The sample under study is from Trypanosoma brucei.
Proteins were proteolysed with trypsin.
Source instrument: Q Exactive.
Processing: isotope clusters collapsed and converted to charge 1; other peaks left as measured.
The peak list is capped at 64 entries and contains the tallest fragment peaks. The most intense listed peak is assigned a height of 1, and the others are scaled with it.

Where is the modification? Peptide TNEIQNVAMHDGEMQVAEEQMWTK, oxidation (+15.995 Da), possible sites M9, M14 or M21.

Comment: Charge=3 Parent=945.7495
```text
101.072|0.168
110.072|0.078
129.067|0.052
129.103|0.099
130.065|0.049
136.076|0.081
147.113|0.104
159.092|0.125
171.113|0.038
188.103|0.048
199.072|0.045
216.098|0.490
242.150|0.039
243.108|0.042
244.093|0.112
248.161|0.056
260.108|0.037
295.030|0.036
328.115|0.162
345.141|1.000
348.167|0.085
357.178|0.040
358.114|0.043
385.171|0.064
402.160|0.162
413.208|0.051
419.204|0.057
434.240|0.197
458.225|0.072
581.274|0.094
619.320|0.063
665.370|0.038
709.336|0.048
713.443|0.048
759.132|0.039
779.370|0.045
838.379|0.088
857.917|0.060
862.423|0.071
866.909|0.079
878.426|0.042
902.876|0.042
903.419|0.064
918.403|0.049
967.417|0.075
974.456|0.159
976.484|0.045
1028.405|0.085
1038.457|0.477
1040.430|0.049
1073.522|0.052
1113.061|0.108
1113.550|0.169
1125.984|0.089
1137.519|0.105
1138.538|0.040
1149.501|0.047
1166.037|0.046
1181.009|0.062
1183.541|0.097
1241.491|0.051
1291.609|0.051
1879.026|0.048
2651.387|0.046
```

M21 bears the modification, and the peptide is TNEIQNVAMHDGEMQVAEEQM[Oxidation]WTK. It is M21, and not M14, that fits y4 at 581.274, y8 at 1038.457 and y9 at 1137.519. M21, not M9, is consistent with y4 at 581.274, y6 at 838.379 and y8 at 1038.457.

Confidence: near certain
Peak annotations: imm Q 101.072, imm H 110.072, y1-H2O 129.103, y1 147.113, imm W 159.092, int. VA 171.113, a2 188.103, b2-NH3 199.072, b2 216.098, int. IQ 242.150, int. QN 243.108, int. NE 244.093, y2 248.161, int. MQ 260.108, b3-NH3 328.115, b3 345.141, int. NEI 357.178, y3 434.240, b4 458.225, y4 581.274, y5 709.336, y6 838.379, y7-CH4SO 903.419, y7 967.417, y8-CH4SO 974.456, y8 1038.457, y9-CH4SO 1073.522, y9 1137.519, b10 1138.538, y20-NH3^2 1181.009